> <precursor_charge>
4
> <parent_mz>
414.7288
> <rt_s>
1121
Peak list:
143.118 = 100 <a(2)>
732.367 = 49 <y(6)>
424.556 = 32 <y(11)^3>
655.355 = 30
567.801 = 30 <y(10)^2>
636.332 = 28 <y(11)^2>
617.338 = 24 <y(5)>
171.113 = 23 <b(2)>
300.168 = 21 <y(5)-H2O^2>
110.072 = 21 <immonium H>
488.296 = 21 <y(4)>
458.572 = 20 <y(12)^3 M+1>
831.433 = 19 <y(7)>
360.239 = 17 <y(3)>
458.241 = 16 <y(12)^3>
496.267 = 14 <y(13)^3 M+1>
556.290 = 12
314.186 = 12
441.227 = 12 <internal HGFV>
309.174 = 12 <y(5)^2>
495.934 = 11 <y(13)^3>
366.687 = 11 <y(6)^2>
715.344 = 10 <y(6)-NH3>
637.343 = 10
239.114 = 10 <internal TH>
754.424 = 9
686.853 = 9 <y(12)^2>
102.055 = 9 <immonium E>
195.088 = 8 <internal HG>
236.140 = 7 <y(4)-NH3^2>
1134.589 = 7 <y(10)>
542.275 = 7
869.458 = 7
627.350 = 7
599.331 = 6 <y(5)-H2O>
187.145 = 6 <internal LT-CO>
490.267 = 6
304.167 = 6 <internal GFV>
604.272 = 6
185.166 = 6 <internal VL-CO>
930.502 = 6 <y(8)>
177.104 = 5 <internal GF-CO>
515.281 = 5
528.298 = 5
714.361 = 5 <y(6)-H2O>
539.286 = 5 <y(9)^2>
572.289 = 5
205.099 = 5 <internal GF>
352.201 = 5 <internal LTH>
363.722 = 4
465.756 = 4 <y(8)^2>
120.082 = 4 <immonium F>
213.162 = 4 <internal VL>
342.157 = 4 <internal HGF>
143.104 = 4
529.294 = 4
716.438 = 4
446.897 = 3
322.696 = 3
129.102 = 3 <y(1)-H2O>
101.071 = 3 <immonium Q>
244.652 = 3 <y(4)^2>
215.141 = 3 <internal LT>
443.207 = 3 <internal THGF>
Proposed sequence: AVLTHGFVVDEQGRK - high, 99%
Chemical formula: C73H118N22O22; Precursor error: +4.2 ppm; Intensity explained: 81%; Bond coverage: 11 of 14; Precursor neutral mass: 1654.886 Da; Residues whose order the peaks leave open: A1-V2, G13-K15

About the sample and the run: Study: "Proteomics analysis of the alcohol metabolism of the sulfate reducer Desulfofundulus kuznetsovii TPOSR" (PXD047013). Species of origin: Desulfofundulus sp. TPOSR. Experimental condition: strain: TPOSR (DSM 110707); genome: GCF_011393055.1; material: cells; treatment: lactate (20 mM) as electron donor; time: mid-exponential phase. The protease used was trypsin. The fragmentation method was HCD, and the measurements were made on Orbitrap Exploris 480.